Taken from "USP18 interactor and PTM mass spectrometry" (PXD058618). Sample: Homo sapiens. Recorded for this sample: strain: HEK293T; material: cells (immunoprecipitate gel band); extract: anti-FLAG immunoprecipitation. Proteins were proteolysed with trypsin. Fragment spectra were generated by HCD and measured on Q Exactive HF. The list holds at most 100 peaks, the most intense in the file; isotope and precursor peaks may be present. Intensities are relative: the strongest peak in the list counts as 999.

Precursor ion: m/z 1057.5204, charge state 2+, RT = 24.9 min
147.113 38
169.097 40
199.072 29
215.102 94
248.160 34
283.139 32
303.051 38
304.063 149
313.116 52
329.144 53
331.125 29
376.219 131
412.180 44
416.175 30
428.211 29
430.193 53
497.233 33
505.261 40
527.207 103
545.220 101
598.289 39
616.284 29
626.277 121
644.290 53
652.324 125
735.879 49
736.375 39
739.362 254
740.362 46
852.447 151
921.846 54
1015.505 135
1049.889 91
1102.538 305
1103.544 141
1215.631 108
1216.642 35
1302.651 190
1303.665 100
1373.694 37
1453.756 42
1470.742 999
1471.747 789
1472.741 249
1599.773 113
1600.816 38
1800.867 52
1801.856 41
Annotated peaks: {"147.113": "y1", "169.097": "internal PA", "215.102": "b2", "248.160": "y2", "329.144": "internal DVGG", "331.125": "internal GGSE", "376.219": "y4", "428.211": "b5", "497.233": "b6-H2O", "505.261": "y5", "626.277": "b7-H2O", "644.290": "b7", "652.324": "y6", "735.879": "y14++", "736.375": "y14++ M+1", "739.362": "y7", "740.362": "y7 M+1", "852.447": "y8", "1015.505": "y9", "1102.538": "y10", "1103.544": "y10 M+1", "1215.631": "y11", "1216.642": "y11 M+1", "1302.651": "y12", "1303.665": "y12 M+1", "1373.694": "y13", "1470.742": "y14", "1471.747": "y14 M+1", "1472.741": "y14 M+2", "1599.773": "y15", "1800.867": "y18", "1801.856": "y18 M+1"}
Candidate peptides:
* VDVGGSEPASLSYLSFEGATK [99%]
Calculated monoisotopic mass: 2113.0215 Da | Matched intensity: 83% | Cleavages seen: 17 of 20 | Protein: Exosome complex component RRP40 (EXOSC3, Q9NQT5)